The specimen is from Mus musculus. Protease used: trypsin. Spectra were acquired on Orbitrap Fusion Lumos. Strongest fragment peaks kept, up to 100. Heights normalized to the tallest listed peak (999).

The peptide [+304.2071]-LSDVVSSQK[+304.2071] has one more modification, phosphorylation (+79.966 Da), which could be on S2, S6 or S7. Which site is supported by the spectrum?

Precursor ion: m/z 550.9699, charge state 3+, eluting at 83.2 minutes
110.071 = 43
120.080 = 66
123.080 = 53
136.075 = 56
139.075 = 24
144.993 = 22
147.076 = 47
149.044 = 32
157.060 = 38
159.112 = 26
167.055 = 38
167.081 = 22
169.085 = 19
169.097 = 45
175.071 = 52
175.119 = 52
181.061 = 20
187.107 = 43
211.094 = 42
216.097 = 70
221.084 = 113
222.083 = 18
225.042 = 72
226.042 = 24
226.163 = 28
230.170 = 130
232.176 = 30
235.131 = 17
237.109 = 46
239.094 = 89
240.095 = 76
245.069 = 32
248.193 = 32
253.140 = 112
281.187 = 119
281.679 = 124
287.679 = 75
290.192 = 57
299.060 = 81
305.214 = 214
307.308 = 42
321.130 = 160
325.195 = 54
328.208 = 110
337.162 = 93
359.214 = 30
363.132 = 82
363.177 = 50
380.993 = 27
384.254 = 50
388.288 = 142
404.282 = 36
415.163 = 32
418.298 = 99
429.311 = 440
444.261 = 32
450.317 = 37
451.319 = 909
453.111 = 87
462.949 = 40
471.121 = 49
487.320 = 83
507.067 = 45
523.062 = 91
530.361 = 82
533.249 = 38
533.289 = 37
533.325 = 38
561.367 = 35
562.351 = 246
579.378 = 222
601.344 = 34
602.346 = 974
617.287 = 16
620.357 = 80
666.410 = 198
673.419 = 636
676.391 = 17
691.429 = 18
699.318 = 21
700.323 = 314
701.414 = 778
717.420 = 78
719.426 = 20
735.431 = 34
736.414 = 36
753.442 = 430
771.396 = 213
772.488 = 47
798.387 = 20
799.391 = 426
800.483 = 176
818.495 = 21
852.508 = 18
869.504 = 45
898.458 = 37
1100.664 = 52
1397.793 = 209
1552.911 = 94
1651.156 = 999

Ion evidence (b3 at 700.323, y4 at 753.442 and b4 at 799.391) fits S2, not S6. Agreement with b3 at 700.323, y4 at 753.442 and b4 at 799.391 is found for S2 but not for S7. S2 is the site: [+304.2071]-LS[+79.9663]DVVSSQK[+304.2071].

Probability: 99%
What each peak is: {"b3-H3PO4": 602.346, "y1": 451.319, "b4-H3PO4": 701.414, "y4": 753.442, "b4": 799.391, "b3": 700.323, "y2-NH3": 562.351, "y2": 579.378, "whole tag": 305.214, "a4": 771.396, "y3": 666.410, "b5-H3PO4": 800.483, "y2-NH3++": 281.679, "b1": 418.298, "b2-H3PO4": 487.320, "int. SQ": 216.097, "y2++": 290.192, "y3-NH3++": 325.195, "int. SS": 175.071, "int. SS-CO": 147.076, "int. VS-H2O": 169.097, "int. VS": 187.107, "int. SS-H2O": 157.060, "b5": 898.458, "y4-NH3": 736.414, "y2-H2O": 561.367, "y4-H2O": 735.431, "y1++": 226.163, "int. VS-CO": 159.112, "y5": 852.508}